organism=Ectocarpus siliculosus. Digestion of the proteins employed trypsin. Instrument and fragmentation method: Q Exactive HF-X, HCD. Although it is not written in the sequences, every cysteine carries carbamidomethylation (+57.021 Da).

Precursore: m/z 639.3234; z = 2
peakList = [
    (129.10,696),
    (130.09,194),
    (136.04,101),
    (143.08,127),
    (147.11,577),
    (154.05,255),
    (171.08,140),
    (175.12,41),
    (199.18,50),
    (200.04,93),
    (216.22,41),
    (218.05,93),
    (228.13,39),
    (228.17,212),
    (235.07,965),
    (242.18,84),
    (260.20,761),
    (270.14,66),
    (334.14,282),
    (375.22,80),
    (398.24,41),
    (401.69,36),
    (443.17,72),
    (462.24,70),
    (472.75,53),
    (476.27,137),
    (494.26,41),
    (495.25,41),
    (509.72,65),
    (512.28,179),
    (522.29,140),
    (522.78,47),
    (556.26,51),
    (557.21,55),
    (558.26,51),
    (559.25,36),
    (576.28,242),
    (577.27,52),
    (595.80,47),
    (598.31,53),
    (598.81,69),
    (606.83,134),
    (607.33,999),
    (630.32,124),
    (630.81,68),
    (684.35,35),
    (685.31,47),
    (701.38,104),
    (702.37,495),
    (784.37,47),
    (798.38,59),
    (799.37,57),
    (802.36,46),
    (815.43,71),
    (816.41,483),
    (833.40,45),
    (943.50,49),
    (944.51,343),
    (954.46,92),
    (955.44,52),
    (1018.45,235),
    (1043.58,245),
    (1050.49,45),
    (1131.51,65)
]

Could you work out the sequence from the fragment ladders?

The precursor's neutral mass is 1276.632 Da, given m/z 639.3234 and charge 2+.

Here is the y series, read from the C-terminus and starting from water plus a proton (19.018):
y1 147.11: +128.09 = K
y2 260.20: +113.09 = L/I
y3 375.22: +115.02 = a mass that would fit D
y4 476.27: +101.05 = T
y6 702.37: +226.10 = tentatively E + P, order unknown
y7 816.41: +114.04 = N
y8 944.51: +128.10 = K
y9 1043.58: +99.07 = V
Last y -> MH+ (whole peptide): 234.06 = tentatively M(+15.99) + S, order unknown

b ions: N-terminus first, starting mass one proton (1.007):
b2 235.07: +234.06 = tentatively M(+15.99) + S, order unknown
b3 334.14: +99.07 = V
b4 462.24: +128.10 = K
b5 576.28: +114.04 = N
b? 1018.45: +442.17 = a stretch that the mass alone does not identify
Final b -> MH+ less water: 241.18 = tentatively K + L/I, order unknown

Sequence with mass gaps: [gap 234.06]VKN[gap 226.10]T[gap 115.02]LK. L is written for L/I.

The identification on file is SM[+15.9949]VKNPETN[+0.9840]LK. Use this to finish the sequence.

Gap 234.06 -> SM[+15.9949] (234.067)
Gap 226.10 -> PE (226.095)
Gap 115.02 -> N[+0.9840] (115.027)
The peptide's calculated mass is 1276.633 Da.

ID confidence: very strong, 99%
Annotation:
147.11	y1
260.20	y2
375.22	y3
476.27	y4
702.37	y6
816.41	y7
944.51	y8
1043.58	y9
522.29	y9++
235.07	b2
334.14	b3
462.24	b4
576.28	b5
401.69	b7++
1018.45	b9
129.10	y1-H2O
130.09	y1-NH3
242.18	y2-H2O
684.35	y6-H2O
171.08	b2-CH4SO
512.28	b5-CH4SO
559.25	b5-NH3
784.37	b7-H2O
954.46	b9-CH4SO
607.33	p-CH4SO++
630.32	p-H2O++
630.81	p-NH3++
228.17	internal VK